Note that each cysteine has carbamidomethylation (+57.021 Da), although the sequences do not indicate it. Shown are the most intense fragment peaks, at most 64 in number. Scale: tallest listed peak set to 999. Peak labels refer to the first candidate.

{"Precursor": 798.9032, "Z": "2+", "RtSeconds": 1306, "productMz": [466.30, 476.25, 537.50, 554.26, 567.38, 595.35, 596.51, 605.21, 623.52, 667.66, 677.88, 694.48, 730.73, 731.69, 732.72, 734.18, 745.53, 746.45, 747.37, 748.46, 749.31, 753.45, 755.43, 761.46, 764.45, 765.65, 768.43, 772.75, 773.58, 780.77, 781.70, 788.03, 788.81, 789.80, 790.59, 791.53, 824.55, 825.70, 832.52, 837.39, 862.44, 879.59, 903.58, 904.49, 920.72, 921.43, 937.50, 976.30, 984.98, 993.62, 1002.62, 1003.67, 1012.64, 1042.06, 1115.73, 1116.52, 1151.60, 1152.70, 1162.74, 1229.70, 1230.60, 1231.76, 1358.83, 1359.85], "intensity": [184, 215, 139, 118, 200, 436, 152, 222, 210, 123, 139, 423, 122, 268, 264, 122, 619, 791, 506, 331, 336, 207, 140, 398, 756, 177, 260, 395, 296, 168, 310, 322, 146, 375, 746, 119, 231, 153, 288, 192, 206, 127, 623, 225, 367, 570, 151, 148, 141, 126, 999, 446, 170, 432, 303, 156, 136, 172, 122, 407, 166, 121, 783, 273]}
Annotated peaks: y5 (476.25), y8 (832.52), y9 (903.58), y10 (1002.62), y11 (1115.73), y12 (1229.70), y13 (1358.83), b5 (595.35), b6 (694.48), b8 (879.59), b8-NH3 (862.44), a5 (567.38), p-H2O^2 (789.80), b5+i (596.51), y9+i (904.49), y10+i (1003.67), y12+i (1230.60), y13+i (1359.85)
Call: THENIVANIEGGNTK
Posterior probability: 99%
Mods: none | Chemical formula: C66H109N21O25 | Calculated mass: 1595.7903 Da | Precursor error: +0.9 ppm | Share of listed intensity explained: 35% | Cleavages seen: 8 of 14 | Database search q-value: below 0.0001 | Protein match: YDG domain-containing protein (B2M23_07790, A0AAC9QTK2) | Position in protein: 327-341 | Neutral mass: 1595.792 Da | Residues the ladder does not order: T1-H2, I9-E10, G11-K15

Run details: The sample derives from Eubacterium limosum. Sample details: strain: ATCC 8486; material: cells; medium: defined medium with 50 mM proline betaine; treatment: growth substrate proline betaine. Digestion protease: trypsin. Mass spectrometer: Orbitrap Fusion. Fragments were measured at unit resolution, so match them within 0.5 m/z.